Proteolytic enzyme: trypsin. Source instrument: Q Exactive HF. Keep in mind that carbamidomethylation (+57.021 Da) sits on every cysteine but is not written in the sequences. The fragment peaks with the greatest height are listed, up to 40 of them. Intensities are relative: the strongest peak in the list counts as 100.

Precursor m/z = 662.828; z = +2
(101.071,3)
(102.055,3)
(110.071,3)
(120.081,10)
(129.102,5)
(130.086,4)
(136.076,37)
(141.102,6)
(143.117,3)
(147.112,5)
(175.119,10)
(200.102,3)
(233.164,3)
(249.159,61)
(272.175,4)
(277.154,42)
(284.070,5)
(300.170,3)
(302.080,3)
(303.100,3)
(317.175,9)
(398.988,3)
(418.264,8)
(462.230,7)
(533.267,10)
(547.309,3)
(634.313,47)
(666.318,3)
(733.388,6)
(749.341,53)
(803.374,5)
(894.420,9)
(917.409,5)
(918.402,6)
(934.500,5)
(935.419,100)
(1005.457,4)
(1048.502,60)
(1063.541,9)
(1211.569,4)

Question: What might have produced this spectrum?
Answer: LYIWDTAGTER
Assignment confidence: 99%

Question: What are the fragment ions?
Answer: 102.06 immonium E | 136.08 immonium Y | 175.12 y1 | 249.16 a2 | 272.18 internal IW-CO | 277.15 b2 | 300.17 internal IW | 462.23 y4 | 533.27 y5 | 634.31 y6 | 749.34 y7 | 917.41 y8-H2O | 935.42 y8 | 1048.50 y9 | 1211.57 y10

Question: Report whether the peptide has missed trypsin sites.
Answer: No missed sites.

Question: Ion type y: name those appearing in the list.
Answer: y1, y4, y5, y6, y7, y8, y9 and y10.

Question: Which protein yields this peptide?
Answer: Rab, putative (A0A3Q0KSM1), residues 71 to 81; it is shared, with other genes numbering 2.